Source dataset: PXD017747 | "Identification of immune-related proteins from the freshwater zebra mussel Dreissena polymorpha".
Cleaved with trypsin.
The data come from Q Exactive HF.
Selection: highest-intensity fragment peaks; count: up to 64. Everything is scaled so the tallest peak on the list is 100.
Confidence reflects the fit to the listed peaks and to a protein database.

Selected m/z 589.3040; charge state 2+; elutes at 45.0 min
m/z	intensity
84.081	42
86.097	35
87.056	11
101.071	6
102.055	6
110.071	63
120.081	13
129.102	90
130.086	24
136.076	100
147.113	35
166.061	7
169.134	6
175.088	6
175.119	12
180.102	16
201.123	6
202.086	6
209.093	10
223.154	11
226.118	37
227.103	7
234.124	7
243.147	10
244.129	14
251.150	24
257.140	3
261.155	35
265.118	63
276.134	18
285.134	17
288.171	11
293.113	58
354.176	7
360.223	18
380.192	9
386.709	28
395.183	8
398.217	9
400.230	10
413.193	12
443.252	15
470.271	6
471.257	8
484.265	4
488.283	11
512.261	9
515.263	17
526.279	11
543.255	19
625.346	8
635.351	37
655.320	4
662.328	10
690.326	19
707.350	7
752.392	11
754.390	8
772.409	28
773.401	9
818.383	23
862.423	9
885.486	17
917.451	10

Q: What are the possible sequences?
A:
* YELHFQVNK, probability 99%

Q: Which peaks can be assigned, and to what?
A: 147.11 -> y1, 261.16 -> y2, 360.22 -> y3, 488.28 -> y4, 635.35 -> y5, 772.41 -> y6, 386.71 -> y6^2+, 885.49 -> y7, 443.25 -> y7^2+, 293.11 -> b2, 543.26 -> b4, 690.33 -> b5, 818.38 -> b6, 917.45 -> b7, 129.10 -> y1-18, 130.09 -> y1-17, 243.15 -> y2-18, 244.13 -> y2-17, 470.27 -> y4-18, 471.26 -> y4-17, 265.12 -> a2, 515.26 -> a4, 662.33 -> a5, 223.15 -> int LH-28, 251.15 -> int LH, 257.14 -> int HF-28, 276.13 -> int FQ, 285.13 -> int HF, 380.19 -> int ELH, 398.22 -> int LHF, 413.19 -> int HFQ, 512.26 -> int HFQV, 526.28 -> int LHFQ, 84.08 -> imm. K-17, 86.10 -> imm. L/I, 87.06 -> imm. N, 101.07 -> imm. Q, 102.06 -> imm. E, 110.07 -> imm. H, 120.08 -> imm. F, 136.08 -> imm. Y

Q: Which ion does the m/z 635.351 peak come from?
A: The ion y5 accounts for m/z 635.351: the last 5 residues (FQVNK), charge 1+.

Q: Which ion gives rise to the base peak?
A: m/z 136.076 represents imm. Y, namely the immonium ion of tyrosine.